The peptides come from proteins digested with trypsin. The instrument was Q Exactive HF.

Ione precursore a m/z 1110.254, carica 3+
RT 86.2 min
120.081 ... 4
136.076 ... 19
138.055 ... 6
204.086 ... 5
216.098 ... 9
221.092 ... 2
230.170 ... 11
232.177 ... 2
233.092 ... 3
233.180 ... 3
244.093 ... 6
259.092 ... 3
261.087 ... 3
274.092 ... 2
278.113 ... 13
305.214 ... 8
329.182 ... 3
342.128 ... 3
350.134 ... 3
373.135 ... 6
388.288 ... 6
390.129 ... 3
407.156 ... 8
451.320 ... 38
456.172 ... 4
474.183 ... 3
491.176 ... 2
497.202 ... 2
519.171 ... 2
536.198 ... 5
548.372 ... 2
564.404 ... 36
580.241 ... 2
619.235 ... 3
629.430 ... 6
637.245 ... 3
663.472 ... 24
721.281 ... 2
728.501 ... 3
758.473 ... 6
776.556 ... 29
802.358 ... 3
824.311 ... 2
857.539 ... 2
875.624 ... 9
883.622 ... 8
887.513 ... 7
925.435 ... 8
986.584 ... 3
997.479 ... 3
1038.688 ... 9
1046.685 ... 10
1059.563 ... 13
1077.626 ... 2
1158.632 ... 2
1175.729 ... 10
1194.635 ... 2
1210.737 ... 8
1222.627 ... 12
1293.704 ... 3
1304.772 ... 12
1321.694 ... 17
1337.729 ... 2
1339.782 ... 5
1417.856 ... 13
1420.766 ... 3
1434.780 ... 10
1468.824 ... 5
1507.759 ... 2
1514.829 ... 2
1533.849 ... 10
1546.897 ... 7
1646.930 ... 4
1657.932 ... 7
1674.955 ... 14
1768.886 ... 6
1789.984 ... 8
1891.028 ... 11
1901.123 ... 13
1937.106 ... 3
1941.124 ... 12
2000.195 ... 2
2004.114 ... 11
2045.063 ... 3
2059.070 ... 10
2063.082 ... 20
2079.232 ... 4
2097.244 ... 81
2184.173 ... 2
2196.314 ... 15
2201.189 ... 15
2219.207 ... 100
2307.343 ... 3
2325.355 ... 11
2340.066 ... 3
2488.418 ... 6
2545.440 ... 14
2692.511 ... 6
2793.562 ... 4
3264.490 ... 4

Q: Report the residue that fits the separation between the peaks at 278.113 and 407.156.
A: The spacing of 129.043 matches glutamate (E), whose residue mass is 129.043.

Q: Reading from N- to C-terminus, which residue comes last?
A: Lysine (K).

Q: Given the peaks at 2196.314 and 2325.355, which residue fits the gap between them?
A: The observed gap, 129.041, agrees with the residue mass of glutamate (E), 129.043.

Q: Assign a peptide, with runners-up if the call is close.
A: YNEETFGYEVPVK[TMTpro]EEGDYVLVLK[TMTpro]
Certainty: secure

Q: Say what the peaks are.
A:
2097.244,y13
451.320,y1
564.404,y2
776.556,y4
663.472,y3
136.076,Y immonium
2196.314,y14
2545.440,y17
1901.123,y11
278.113,b2
2325.355,y15
1038.688,y6
216.098,internal NE-CO
875.624,y5
407.156,b3
1210.737,y8
305.214,tag ion
887.513,internal PVK[TMTpro]EE
2692.511,y18
629.430,internal PVK[TMTpro]
2488.418,y16
758.473,internal PVK[TMTpro]E
244.093,internal NE
373.135,internal NEE
536.198,b4
1468.824,y10
1339.782,y9
2079.232,y13-H2O
2793.562,y19
120.081,F immonium
350.134,internal GYE
637.245,b5
390.129,b3-NH3
261.087,b2-NH3
2307.343,y15-H2O
728.501,internal VPVK[TMTpro]
474.183,internal NEET
259.092,internal EE
619.235,b5-H2O
519.171,b4-NH3
824.311,b7-NH3
2000.195,y12
497.202,internal FGYE
221.092,internal GY

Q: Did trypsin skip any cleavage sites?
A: 1 (after K13).

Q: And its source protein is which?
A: Malectin (Mlec, Q5FVQ4), residues 103 to 125.

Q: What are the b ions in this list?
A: b2, b3, b4 and b5.

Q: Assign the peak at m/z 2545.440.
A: The annotation at m/z 2545.440 is y17, which stands for the last 17 residues (GYEVPVKEEGDYVLVLK), charge 1+.